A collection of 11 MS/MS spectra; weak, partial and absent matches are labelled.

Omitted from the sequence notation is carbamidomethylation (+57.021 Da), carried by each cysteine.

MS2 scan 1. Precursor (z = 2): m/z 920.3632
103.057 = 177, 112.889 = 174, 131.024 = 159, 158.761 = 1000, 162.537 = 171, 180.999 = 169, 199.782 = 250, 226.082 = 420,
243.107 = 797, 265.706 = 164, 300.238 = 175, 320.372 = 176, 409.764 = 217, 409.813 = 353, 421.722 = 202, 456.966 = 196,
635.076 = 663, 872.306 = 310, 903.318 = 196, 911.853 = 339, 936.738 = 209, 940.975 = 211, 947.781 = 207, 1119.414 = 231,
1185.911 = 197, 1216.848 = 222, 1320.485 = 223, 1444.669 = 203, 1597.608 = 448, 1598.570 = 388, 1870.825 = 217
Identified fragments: 1597.61 (y13+); 243.11 (b2+); 226.08 (b2-NH3+); 911.85 (parent-NH3++)
Call: NQM[Oxidation]DTFADFDTM[Oxidation]TDR (confidence 0.60)
Neutral mass: 1838.712 Da

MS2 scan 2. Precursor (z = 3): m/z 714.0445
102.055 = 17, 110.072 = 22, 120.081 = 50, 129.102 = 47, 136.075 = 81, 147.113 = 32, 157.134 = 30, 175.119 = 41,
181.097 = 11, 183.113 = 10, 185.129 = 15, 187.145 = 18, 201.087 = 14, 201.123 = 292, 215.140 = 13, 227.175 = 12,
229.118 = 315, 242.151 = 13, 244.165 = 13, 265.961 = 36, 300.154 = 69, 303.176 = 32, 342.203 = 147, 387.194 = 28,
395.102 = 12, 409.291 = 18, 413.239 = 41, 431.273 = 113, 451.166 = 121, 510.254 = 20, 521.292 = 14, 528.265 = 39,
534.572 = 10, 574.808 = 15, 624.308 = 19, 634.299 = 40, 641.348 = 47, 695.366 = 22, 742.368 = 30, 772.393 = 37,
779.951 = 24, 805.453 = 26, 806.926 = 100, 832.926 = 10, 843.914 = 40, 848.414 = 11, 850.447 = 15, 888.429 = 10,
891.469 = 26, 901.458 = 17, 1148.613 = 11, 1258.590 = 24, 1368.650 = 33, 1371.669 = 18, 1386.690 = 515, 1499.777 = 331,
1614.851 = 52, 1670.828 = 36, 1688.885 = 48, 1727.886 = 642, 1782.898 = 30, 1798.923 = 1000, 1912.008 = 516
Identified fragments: 147.11 (y1+); 431.27 (y3+); 772.39 (y6+); 521.29 (y8++); 1386.69 (y11+); 1499.78 (y12+); 806.93 (y13++); 1727.89 (y14+); 1798.92 (y15+); 1912.01 (y16+); 229.12 (b2+); 342.20 (b3+); 413.24 (b4+); 528.27 (b5+); 641.35 (b6+); 129.10 (y1-H2O+); 510.25 (b5-H2O+); 201.12 (a2+); 157.13 (internal-LA-CO); 185.13 (internal-LA); 227.18 (internal-LL); 300.15 (internal-LAD); 102.06 (E immonium)
Call: DLLADLIGCQRLPEDQRK (confidence 0.99)
Molecular formula: C90H154N28O30S
Neutral mass: 2139.112 Da

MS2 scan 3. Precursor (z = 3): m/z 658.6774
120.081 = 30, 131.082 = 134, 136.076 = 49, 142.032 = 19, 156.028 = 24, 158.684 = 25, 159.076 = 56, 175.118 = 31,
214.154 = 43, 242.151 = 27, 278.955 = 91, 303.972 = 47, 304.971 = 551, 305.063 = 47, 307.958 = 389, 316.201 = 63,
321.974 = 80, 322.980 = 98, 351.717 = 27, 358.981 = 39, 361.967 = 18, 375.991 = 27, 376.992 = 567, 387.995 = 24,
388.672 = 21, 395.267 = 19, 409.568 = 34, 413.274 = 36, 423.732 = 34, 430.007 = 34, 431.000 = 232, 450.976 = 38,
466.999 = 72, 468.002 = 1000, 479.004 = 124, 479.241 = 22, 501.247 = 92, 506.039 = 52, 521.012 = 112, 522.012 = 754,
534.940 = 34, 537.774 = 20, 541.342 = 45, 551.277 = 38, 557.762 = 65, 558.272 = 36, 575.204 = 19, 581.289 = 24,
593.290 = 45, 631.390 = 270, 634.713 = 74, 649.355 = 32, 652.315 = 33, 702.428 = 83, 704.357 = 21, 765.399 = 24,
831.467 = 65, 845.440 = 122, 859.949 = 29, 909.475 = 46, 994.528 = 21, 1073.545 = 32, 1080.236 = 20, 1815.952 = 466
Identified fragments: 175.12 (y1+); 631.39 (y5+); 316.20 (y5++); 702.43 (y6+); 351.72 (y6++); 831.47 (y7+); 994.53 (y8+); 859.95 (y15++); 1815.95 (y16+); 159.08 (b2+); 131.08 (a2+); 120.08 (F immonium); 136.08 (Y immonium)
Call: SAPSRPQQAGYEAPVLFR (confidence 0.90)
Molecular formula: C88H136N26O26
Neutral mass: 1973.010 Da

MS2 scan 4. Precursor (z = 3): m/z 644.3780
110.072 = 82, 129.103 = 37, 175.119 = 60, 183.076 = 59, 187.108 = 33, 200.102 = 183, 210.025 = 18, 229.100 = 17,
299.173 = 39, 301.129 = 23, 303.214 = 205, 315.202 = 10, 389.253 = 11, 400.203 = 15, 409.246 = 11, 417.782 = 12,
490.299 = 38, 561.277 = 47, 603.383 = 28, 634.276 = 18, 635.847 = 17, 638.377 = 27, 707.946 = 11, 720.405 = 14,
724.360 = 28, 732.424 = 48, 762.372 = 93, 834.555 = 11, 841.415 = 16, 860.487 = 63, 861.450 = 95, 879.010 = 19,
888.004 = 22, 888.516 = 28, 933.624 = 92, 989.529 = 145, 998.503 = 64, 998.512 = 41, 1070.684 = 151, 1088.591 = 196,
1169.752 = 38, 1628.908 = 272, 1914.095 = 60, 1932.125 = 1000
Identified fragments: 175.12 (y1+); 303.21 (y2+); 762.37 (y6+); 861.45 (y7+); 998.50 (y8+); 888.00 (y15++); 834.56 (b7+); 417.78 (b7++); 933.62 (b8+); 1070.68 (b9+); 1169.75 (b10+); 1628.91 (b14+); 879.01 (b15++); 638.38 (parent-H2O+++); 110.07 (H immonium)
Call: RPLILQLVHVSQEDKR (confidence 0.90)
Molecular formula: C85H147N27O24
Neutral mass: 1930.112 Da

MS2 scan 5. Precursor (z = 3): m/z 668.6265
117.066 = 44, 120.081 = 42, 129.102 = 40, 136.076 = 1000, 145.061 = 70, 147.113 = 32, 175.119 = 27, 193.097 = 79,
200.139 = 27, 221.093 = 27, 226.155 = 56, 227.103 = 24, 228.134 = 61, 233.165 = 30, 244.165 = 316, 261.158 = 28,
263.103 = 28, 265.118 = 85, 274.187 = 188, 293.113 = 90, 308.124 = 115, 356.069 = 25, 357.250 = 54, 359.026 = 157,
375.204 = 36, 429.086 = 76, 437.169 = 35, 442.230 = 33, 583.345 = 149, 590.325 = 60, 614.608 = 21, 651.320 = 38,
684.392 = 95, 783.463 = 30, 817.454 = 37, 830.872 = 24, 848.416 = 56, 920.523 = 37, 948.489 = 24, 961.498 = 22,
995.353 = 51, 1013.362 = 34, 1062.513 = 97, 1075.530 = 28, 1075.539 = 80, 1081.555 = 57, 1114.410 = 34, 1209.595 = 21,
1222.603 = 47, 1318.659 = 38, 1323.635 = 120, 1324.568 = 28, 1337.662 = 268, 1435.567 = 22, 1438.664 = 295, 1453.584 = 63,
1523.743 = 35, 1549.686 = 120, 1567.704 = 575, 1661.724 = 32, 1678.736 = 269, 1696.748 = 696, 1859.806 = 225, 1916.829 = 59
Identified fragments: 147.11 (y1+); 244.17 (y2+); 357.25 (y3+); 583.35 (y5+); 684.39 (y6+); 783.46 (y7+); 920.52 (y8+); 1209.60 (y10+); 1323.64 (y11+); 1438.66 (y12+); 1567.70 (y13+); 1696.75 (y14+); 1859.81 (y15+); 1916.83 (y16+); 145.06 (b2+); 308.12 (b3+); 437.17 (b4+); 129.10 (y1-H2O+); 226.16 (y2-H2O+); 1549.69 (y13-H2O+); 1678.74 (y14-H2O+); 117.07 (a2+); 193.10 (internal-GY-CO); 221.09 (internal-GY); 227.10 (internal-PE); 265.12 (internal-YE-CO); 293.11 (internal-YE); 136.08 (Y immonium)
Call: SGYEEDNECHVTPELPK (confidence 0.99)
Molecular formula: C84H126N22O33S
Neutral mass: 2002.858 Da

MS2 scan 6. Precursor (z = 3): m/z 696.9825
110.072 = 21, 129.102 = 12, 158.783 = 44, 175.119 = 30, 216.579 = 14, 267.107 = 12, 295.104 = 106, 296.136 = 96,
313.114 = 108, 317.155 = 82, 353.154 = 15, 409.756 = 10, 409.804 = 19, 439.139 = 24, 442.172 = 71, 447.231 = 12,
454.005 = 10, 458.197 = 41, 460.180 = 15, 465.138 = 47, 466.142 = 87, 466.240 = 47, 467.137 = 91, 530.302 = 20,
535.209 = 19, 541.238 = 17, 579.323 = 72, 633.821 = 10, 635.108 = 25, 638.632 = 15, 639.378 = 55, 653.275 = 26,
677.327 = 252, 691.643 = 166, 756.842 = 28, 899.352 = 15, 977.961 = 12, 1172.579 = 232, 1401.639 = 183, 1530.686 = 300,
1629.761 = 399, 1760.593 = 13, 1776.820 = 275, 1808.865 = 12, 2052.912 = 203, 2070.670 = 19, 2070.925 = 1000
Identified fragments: 175.12 (y1+); 1530.69 (y13+); 1629.76 (y14+); 756.84 (y13-H2O++); 1808.87 (y16-CH4SO+)
Call: SEDQVFM[Oxidation]IDSKCESGKGR (confidence 0.60)
Neutral mass: 2087.926 Da

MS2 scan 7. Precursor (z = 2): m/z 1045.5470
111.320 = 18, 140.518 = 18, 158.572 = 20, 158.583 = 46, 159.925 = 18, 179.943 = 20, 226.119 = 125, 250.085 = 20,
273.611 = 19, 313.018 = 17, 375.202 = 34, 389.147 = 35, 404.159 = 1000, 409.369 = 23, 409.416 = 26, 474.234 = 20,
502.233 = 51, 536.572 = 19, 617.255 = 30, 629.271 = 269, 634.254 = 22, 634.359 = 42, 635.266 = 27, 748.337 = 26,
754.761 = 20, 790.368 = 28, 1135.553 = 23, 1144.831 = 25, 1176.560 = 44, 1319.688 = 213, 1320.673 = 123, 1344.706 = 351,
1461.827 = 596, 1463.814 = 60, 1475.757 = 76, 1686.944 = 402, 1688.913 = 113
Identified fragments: 250.09 (y2+); 404.16 (y4+); 629.27 (y6+); 1319.69 (y12+); 389.15 (b3+); 502.23 (b4+); 1461.83 (b13+); 1686.94 (b15+); 226.12 (internal-PQ)
Call: LCDLLGVPRPQLVPQPGAC (confidence 0.90)
Molecular formula: C91H152N26O26S2
Neutral mass: 2089.079 Da

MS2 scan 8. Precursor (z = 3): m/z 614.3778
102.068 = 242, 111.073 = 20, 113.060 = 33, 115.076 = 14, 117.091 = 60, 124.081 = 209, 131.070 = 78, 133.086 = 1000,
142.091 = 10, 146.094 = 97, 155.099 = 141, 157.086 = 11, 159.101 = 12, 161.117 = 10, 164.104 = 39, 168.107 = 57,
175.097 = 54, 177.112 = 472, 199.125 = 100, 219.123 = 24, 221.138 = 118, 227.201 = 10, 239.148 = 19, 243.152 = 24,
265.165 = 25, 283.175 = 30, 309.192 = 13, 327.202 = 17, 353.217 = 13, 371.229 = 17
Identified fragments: 371.23 (b4+); 353.22 (b4-H2O+)
Call: SVLACVIVVSLRGALRK (confidence 0.60)
Neutral mass: 1840.112 Da

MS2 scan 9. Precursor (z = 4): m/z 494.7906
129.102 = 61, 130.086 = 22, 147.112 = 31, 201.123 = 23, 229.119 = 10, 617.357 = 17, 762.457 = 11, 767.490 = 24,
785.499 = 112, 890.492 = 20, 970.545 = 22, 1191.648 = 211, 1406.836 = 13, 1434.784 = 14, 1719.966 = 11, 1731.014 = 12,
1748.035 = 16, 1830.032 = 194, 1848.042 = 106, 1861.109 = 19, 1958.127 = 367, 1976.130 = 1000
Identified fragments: 147.11 (y1+); 785.50 (y7+); 1406.84 (y12+); 1748.04 (y15+); 1861.11 (y16+); 229.12 (b2+); 1191.65 (b10+); 1434.78 (b12+); 1830.03 (b16+); 129.10 (y1-H2O+); 130.09 (y1-NH3+); 767.49 (y7-H2O+); 617.36 (y11-NH3++); 1731.01 (y15-NH3+); 201.12 (a2+); 1976.13 (parent+)
Call: DLVIERPRPDSRPAVKK (confidence 0.90)
Molecular formula: C86H150N28O25
Neutral mass: 1975.133 Da

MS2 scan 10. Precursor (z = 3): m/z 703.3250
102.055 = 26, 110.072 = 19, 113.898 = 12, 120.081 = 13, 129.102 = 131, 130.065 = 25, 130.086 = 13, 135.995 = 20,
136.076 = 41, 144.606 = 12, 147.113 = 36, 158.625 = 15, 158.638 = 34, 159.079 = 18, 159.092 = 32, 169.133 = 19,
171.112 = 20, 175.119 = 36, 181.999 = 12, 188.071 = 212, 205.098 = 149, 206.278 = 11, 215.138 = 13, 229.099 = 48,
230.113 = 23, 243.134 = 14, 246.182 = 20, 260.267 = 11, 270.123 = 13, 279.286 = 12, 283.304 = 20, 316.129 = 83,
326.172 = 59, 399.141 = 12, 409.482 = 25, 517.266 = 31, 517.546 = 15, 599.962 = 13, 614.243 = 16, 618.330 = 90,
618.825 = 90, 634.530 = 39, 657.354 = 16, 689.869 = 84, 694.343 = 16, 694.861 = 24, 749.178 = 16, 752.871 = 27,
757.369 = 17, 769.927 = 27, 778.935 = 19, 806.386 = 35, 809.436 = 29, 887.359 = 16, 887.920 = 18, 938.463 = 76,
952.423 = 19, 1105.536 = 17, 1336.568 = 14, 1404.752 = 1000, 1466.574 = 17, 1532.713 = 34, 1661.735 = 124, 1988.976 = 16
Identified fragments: 205.10 (y1+); 614.24 (b6+); 887.36 (b8+); 1336.57 (b12+); 1532.71 (b14+); 1661.74 (b15+); 887.92 (b16++); 952.42 (b17++); 316.13 (y2-H2O+); 102.06 (E immonium); 110.07 (H immonium); 136.08 (Y immonium); 159.09 (W immonium)
Call: SGHCTACLTGKYPVELEW (confidence 0.90)
Molecular formula: C92H138N24O29S2
Neutral mass: 2106.953 Da

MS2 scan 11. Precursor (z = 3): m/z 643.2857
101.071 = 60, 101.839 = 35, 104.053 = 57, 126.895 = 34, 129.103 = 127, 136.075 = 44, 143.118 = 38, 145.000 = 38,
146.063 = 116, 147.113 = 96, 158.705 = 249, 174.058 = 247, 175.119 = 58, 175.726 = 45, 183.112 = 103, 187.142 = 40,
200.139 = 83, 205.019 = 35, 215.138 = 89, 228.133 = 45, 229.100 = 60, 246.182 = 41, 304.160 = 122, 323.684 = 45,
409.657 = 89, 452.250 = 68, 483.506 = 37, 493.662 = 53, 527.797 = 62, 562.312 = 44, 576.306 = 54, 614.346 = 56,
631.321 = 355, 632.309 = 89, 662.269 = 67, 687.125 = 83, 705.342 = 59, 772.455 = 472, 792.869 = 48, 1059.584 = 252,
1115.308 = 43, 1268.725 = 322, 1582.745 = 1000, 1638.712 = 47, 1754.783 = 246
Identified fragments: 175.12 (y1+); 304.16 (y2+); 662.27 (y5+); 1582.75 (y14+); 1754.78 (y16+); 174.06 (b1+); 146.06 (a1+); 101.07 (Q immonium); 104.05 (M immonium)
Call: [Acetyl]-MGDPERPEAAGLDQDER (confidence 0.85)
Molecular formula: C77H122N24O32S
Neutral mass: 1926.835 Da

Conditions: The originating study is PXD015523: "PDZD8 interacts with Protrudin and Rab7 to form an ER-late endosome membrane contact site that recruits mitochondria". The biological material was derived from Homo sapiens. Peptides were generated by digestion with trypsin. The mass spectrometer was Q Exactive Plus. Peaks come from MaxQuant's processed lists, in which most multiply charged fragments are given as 1+.